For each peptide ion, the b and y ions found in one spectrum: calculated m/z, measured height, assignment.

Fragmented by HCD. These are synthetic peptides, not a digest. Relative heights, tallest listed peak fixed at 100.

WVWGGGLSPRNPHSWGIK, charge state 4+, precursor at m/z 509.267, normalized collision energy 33
781.913 (100) [y15^2]
753.402 (24) [y14^2]
639.839 (23) [y11^2]
147.113 (17) [y1]
590.330 (17) [y5]
596.323 (17) [y10^2]
286.155 (16) [b2]
521.611 (10) [y15^3]
643.299 (9) [b6]
724.891 (9) [y13^2]
317.218 (8) [y3]
503.298 (7) [y4]
260.197 (7) [y2]
696.381 (6) [y12^2]
874.953 (5) [y16^2]
502.604 (5) [y14^3]
483.597 (5) [y13^3]
243.134 (4) [y6^3]
824.441 (3) [y7]
412.724 (2) [y7^2]
727.389 (2) [y6]
547.796 (2) [y9^2]
464.590 (2) [y12^3]
1278.670 (1) [y11]

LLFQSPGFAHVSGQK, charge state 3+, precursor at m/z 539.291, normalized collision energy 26
695.349 (100) [y13^2]
557.786 (89) [y11^2]
514.270 (52) [y10^2]
227.175 (48) [b2]
1027.532 (30) [y10]
621.815 (20) [y12^2]
1114.564 (19) [y11]
751.891 (14) [y14^2]
655.352 (8) [y6]
726.389 (8) [y7]
419.225 (7) [y4]
930.479 (5) [y9]
465.743 (5) [y9^2]
374.244 (5) [b3]
518.293 (4) [y5]
147.113 (3) [y1]
873.458 (3) [y8]
332.193 (2) [y3]
549.790 (2) [b10^2]
328.180 (2) [y6^2]
437.233 (2) [y8^2]
502.302 (1) [b4]
589.334 (1) [b5]
363.698 (1) [y7^2]

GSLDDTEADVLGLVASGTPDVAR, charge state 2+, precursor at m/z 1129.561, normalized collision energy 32
1142.616 (100) [y12]
873.442 (82) [y9]
1255.700 (81) [y13]
972.511 (60) [y10]
802.405 (41) [y8]
557.304 (32) [y5]
1469.796 (31) [y15]
715.373 (25) [y7]
1354.769 (22) [y14]
345.224 (21) [y3]
1085.595 (21) [y11]
1540.833 (20) [y16]
175.119 (13) [y1]
246.156 (12) [y2]
1003.421 (10) [b10]
589.246 (8) [b6]
904.353 (7) [b9]
488.199 (6) [b5]

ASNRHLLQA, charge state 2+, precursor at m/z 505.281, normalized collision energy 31
792.448 (100) [b7]
340.185 (99) [b6^2]
566.279 (89) [b5]
679.363 (87) [b6]
396.727 (65) [b7^2]
460.757 (46) [b8^2]
218.114 (33) [y2]
283.643 (27) [b5^2]
429.220 (22) [b4]
469.762 (16) [y8^2]
331.198 (9) [y3]
851.485 (8) [y7]
159.076 (4) [b2]
938.517 (4) [y8]
426.246 (3) [y7^2]
737.442 (2) [y6]

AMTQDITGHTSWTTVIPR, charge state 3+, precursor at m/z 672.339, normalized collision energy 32
1060.579 (100) [y9]
792.412 (99) [y14^2]
686.420 (95) [y6]
959.531 (95) [y8]
906.966 (93) [y16^2]
585.372 (87) [y5]
272.172 (81) [y2]
203.085 (79) [b2]
385.256 (64) [y3]
872.499 (56) [y7]
678.357 (54) [y12^2]
484.324 (45) [y4]
599.322 (42) [y10^2]
1254.659 (36) [y11]
734.899 (34) [y13^2]
1355.707 (34) [y12]
856.442 (30) [y15^2]
175.119 (27) [y1]
1197.637 (25) [y10]
304.133 (22) [b3]
627.833 (18) [y11^2]
1583.818 (5) [y14]
547.218 (5) [b5]
955.430 (4) [b9]

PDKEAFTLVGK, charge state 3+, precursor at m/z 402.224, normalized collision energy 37
204.134 (100) [y2]
303.203 (52) [y3]
147.113 (31) [y1]
416.287 (13) [y4]
517.334 (12) [y5]
213.087 (12) [b2]
341.182 (11) [b3]
470.225 (11) [b4]
541.262 (10) [b5]
688.330 (3) [b6]

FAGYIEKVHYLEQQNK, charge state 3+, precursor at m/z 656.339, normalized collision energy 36
219.113 (100) [b2]
1059.522 (71) [y8]
922.463 (71) [y7]
276.134 (53) [b3]
759.400 (47) [y6]
261.156 (46) [y2]
646.315 (41) [y5]
1158.590 (31) [y9]
764.910 (29) [y12^2]
874.952 (28) [y14^2]
517.273 (27) [y4]
708.367 (23) [y11^2]
147.113 (22) [y1]
643.846 (20) [y10^2]
910.471 (19) [y15^2]
530.265 (18) [y8^2]
389.214 (16) [y3]
1286.685 (12) [y10]
846.441 (9) [y13^2]
405.213 (8) [b7^2]
1415.728 (8) [y11]
908.488 (8) [b8]
439.198 (7) [b4]
1045.547 (4) [b9]
552.282 (3) [b5]
579.799 (3) [y9^2]
809.419 (2) [b7]
661.351 (2) [b11^2]

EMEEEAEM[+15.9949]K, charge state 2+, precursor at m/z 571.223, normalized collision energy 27
752.313 (100) [y6]
623.271 (94) [y5]
881.356 (93) [y7]
494.228 (83) [y4]
147.113 (75) [y1]
294.148 (34) [y2]
423.191 (34) [y3]
261.090 (25) [b2]

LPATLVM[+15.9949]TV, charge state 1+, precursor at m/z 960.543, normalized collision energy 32
383.229 (100) [b4]
496.313 (49) [b5]
595.381 (42) [b6]
366.169 (19) [y3]
742.417 (14) [b7]
847.459 (10) [y8]
211.144 (10) [b2]
282.181 (10) [b3]
465.238 (8) [y4]
843.464 (5) [b8]
679.370 (4) [y6]
578.322 (3) [y5]
219.134 (2) [y2]
750.407 (1) [y7]

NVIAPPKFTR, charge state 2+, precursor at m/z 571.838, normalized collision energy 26
745.436 (100) [y6]
816.473 (72) [y7]
929.557 (60) [y8]
214.119 (60) [b2]
465.282 (57) [y8^2]
327.203 (48) [b3]
373.221 (30) [y6^2]
398.240 (29) [b4]
408.740 (18) [y7^2]
514.816 (7) [y9^2]
648.383 (6) [y5]
175.119 (5) [y1]